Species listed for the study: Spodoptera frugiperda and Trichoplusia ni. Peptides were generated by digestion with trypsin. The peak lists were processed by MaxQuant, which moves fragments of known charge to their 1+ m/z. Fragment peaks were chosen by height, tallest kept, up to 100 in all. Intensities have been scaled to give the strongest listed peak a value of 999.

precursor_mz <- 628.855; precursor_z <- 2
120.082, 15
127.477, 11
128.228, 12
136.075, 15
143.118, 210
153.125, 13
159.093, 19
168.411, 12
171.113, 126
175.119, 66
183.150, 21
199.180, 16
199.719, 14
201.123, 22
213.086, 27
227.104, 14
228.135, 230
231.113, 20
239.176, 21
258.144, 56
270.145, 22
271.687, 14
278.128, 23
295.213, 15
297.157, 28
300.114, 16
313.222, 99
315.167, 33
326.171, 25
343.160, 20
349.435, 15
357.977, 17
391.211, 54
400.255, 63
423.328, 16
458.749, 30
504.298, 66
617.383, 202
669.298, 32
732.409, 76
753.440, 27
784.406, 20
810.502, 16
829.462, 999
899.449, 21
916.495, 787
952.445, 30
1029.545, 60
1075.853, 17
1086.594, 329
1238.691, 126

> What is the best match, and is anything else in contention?
GLGLSPDLILCR (99%)

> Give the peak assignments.
y1 (175.119) | y2 (278.128) | y3 (391.211) | y4 (504.298) | y5 (617.383) | y6 (732.409) | y7 (829.462) | y8 (916.495) | y8^2 (458.749) | y10 (1086.594) | b2 (171.113) | b3 (228.135) | a2 (143.118) | int. LS (201.123) | int. PD (213.086) | int. GLS (258.144) | int. PDL (326.171)

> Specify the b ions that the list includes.
b2 and b3.